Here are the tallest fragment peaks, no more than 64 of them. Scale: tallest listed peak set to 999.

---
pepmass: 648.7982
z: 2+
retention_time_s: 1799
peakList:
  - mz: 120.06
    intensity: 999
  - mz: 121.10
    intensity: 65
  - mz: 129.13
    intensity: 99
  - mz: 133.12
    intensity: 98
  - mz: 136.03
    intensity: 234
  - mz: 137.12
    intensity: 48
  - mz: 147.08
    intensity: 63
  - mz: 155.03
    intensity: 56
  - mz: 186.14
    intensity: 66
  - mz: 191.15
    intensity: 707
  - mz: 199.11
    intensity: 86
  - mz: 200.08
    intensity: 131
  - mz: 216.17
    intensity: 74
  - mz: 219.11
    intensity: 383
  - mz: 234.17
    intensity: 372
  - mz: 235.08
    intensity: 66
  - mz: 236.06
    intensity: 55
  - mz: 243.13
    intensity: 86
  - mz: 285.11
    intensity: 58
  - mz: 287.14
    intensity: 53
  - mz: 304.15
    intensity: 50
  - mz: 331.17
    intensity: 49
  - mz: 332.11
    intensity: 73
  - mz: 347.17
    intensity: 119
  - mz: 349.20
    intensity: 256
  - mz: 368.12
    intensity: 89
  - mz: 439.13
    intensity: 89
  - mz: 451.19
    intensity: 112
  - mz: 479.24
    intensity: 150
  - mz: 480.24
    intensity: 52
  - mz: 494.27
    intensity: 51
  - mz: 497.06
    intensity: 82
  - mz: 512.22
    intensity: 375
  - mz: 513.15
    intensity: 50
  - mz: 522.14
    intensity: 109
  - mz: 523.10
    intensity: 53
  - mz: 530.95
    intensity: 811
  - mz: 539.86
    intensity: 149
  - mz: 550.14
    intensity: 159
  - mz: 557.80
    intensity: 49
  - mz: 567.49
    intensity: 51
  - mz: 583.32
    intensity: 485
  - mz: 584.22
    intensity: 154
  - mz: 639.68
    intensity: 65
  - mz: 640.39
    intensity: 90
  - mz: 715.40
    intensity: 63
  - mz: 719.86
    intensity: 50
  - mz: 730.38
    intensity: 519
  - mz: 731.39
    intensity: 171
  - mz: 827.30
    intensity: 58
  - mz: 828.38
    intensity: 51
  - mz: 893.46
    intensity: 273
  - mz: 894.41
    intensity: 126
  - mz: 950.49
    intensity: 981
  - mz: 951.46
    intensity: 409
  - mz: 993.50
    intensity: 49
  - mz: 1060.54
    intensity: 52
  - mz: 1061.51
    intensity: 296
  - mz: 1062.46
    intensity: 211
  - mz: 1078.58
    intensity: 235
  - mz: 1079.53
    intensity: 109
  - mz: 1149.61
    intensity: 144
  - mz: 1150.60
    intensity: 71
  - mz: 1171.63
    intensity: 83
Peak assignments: y1 at 147.08 | y2 at 234.17 | y3 at 349.20 | y4 at 512.22 | y5 at 583.32 | y6 at 730.38 | y7 at 893.46 | y8 at 950.49 | y9 at 1078.58 | y9++ at 539.86 | y10 at 1149.61 | b2 at 219.11 | b3 at 347.17 | y1-H2O at 129.13 | y2-H2O at 216.17 | y3-H2O at 331.17 | y3-NH3 at 332.11 | y4-H2O at 494.27 | y9-H2O at 1060.54 | y9-NH3 at 1061.51 | y9-H2O++ at 530.95 | a2 at 191.15 | imm Y at 136.03 | y4 isotope at 513.15 | y5 isotope at 584.22 | y6 isotope at 731.39 | y7 isotope at 894.41 | y8 isotope at 951.46 | y9-NH3 isotope at 1062.46 | y9 isotope at 1079.53
Peptide matches:
- FAQGYFAYDSK (very high, 99%)
PTMs: none
Intensity explained: 70%
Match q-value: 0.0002
Organism: Ruminiclostridium cellulolyticum
Measured neutral mass: 1295.582 Da
Residues whose order the peaks leave open: none

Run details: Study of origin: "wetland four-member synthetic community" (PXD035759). Cell pellets lysed in SDS/DTT buffer at 60 °C, TCA/acetone precipitation, filter-aided sample preparation with Trypsin/LysC digestion; 2D-LC-MS/MS, label-free, on an Orbitrap instrument. Sample details: organism: Ruminiclostridium cellulolyticum + Desulfovibrio vulgaris + Methanospirillum hungatei + Methanosaeta concilii; strain: H10 + Hildenborough + JF-1 + GP6; material: cells (quad-culture cell pellet); medium: modified VM medium with 10 g/L cellulose. Proteolysis: trypsin. The measurements used LTQ Orbitrap Elite as the mass spectrometer and HCD for fragmentation. Expect fragment mass errors of up to 0.5 m/z.